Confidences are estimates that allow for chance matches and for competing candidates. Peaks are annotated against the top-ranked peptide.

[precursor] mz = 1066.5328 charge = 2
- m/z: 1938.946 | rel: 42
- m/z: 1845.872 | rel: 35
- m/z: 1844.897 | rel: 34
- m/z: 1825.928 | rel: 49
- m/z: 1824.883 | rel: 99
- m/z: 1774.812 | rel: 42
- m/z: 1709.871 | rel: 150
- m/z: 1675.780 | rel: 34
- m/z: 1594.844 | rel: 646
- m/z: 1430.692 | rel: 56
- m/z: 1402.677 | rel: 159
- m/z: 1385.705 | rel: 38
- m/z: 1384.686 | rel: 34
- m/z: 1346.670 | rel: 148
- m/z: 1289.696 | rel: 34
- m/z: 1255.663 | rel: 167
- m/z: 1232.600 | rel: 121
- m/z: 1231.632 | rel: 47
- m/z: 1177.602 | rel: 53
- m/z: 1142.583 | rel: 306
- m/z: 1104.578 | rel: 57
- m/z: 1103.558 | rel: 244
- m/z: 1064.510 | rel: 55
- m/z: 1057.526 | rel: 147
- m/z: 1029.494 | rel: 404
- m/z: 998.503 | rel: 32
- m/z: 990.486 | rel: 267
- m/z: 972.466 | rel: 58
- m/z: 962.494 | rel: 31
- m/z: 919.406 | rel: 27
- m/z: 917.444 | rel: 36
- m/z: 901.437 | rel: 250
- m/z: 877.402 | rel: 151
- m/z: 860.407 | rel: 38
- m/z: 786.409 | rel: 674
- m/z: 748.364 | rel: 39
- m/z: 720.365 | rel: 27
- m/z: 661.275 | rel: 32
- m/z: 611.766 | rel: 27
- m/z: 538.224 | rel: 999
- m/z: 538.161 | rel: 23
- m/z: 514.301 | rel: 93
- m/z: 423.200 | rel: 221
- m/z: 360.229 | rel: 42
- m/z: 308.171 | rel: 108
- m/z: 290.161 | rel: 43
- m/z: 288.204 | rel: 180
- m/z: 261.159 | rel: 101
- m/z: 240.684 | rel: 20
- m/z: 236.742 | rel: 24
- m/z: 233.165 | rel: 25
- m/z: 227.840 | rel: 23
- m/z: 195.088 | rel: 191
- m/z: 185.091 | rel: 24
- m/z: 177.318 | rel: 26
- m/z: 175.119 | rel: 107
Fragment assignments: y1 +R 175.119; y2 +L 288.204; y4 +PE 514.301; y7 +GTN 786.409; y8 +N[Deamidated] 901.437; y9 +A 972.466; y10 +G 1029.494; y11 +L 1142.583; y12 +I 1255.663; y13 +E 1384.686; y15 +PL 1594.844; y16 +D 1709.871; y17 +D 1824.883; b2 +HG 195.088; b3 +I 308.171; b4 +D 423.200; b5 +D 538.224; b7 +PL 748.364; b8 +E 877.402; b9 +I 990.486; b10 +L 1103.558; b12 +GA 1231.632; b13 +N[Deamidated] 1346.670; b3-H2O 290.161; a7 720.365; a9 962.494; p-H2O++ 1057.526
Suggested sequence: HGIDDPLEILGAN[Deamidated]GTNPELR (99%)
Formula: C91H146N26O33 | Theoretical neutral mass: 2131.0546 Da | Intensity explained: 82% | From protein: Heat shock protein DnaJ domain protein (Pden_1874, A1B375) | Protein's organism: Paracoccus denitrificans | Measured neutral mass: 2131.051 Da | Order not shown by the fragments: H1-G2, P6-L7, G14-N16, P17-E18

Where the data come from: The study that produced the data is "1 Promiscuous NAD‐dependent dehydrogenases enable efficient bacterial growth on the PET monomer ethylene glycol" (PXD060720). The origin of the sample is Paracoccus denitrificans SD1. Conditions of this sample: material: cells. Enzyme used for proteolysis: trypsin. Tandem mass spectra were obtained on Orbitrap Exploris 480 by means of HCD fragmentation.